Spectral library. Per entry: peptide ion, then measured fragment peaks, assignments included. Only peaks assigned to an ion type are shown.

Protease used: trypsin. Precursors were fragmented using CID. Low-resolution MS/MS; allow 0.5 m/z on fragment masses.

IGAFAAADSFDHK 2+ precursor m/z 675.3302
- 1203.5/13 <b12>
- 1108.3/13 <y10>
- 1067.4/15 <b11 13C>
- 1066.4/27 <b11>
- 962.3/21 <y9 13C>
- 961.3/71 <y9>
- 891.3/45 <y8 13C>
- 890.2/100 <y8>
- 872.3/12 <y8-H2O>
- 820.2/31 <y7 13C>
- 819.2/79 <y7>
- 801.3/17 <y7-H2O>
- 749.2/13 <y6 13C>
- 748.2/50 <y6>
- 730.1/8 <y6-H2O>
- 717.2/27 <b8>
- 666.2/57 <precursor-H2O(2+)>
- 633.2/49 <y5>
- 618.8/51 <y12(2+)>
- 615.2/10 <y5-H2O>
- 602.2/12 <b7>
- 590.2/29 <y11(2+)>
- 554.8/51 <y10(2+)>
- 546.2/10 <y4>
- 531.2/21 <b6>
- 460.2/12 <b5>
- 432.1/14 <a5>
- 389.2/10 <b4>
- 361.0/20 <a4>
- 284.1/18 <y2>
- 266.0/9 <y2-H2O>
ID confidence: confident, 99%

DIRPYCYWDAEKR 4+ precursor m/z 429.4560
- 535.8/12 <y8(2+)>
- 496.4/100 <y11(3+)>
- 484.3/11 <y7(2+)>
- 229.0/5 <b2>
- 201.0/10 <a2>
- 136.1/4 <imm Y>
ID confidence: confident, 99%